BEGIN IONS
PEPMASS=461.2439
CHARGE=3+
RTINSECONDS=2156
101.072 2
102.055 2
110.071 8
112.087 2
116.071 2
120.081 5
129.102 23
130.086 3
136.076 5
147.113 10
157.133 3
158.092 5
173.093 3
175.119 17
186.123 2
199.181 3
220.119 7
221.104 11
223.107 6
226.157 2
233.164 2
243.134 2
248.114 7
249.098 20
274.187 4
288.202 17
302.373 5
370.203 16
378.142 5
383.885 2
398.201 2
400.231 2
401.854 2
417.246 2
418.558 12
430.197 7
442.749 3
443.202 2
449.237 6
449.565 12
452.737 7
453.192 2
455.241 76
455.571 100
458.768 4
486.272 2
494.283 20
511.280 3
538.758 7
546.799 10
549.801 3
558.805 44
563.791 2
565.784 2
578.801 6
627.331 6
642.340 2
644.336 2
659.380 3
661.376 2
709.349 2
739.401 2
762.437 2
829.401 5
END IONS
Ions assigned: 101.072 -> a1, 102.055 -> imm. E, 110.071 -> imm. H, 112.087 -> imm. R-NH3, 158.092 -> y1-NH3, 173.093 -> int AT, 175.119 -> y1, 243.134 -> int EL, 248.114 -> b2-H2O, 249.098 -> b2-NH3, 288.202 -> y2, 378.142 -> b3-NH3, 417.246 -> y3, 418.558 -> y10+++, 455.241 -> precursor-H2O+++, 455.571 -> precursor-NH3+++, 458.768 -> y7++, 494.283 -> y8++, 538.758 -> b9-H2O++, 549.801 -> y9-H2O++, 558.805 -> y9++, 627.331 -> y10++, 642.340 -> y5-NH3, 659.380 -> y5
Assignment: QHEATRELELR
Confidence: 0.99
Modifications: none | Molecular formula: C57H96N20O20 | Monoisotopic mass: 1380.7110 Da | Mass error: -0.8 ppm | Intensity explained: 65% | Cleavages seen: 8 of 10 | Protein's organism: Homo sapiens | Order taken from the database: T5-R6, E7-L8

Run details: The sample analysed here came from Homo sapiens. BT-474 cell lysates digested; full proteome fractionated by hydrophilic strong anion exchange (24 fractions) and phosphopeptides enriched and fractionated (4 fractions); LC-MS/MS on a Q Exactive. The sample: material: cultured breast cancer cells. The protease used was trypsin. Fragmentation type: HCD.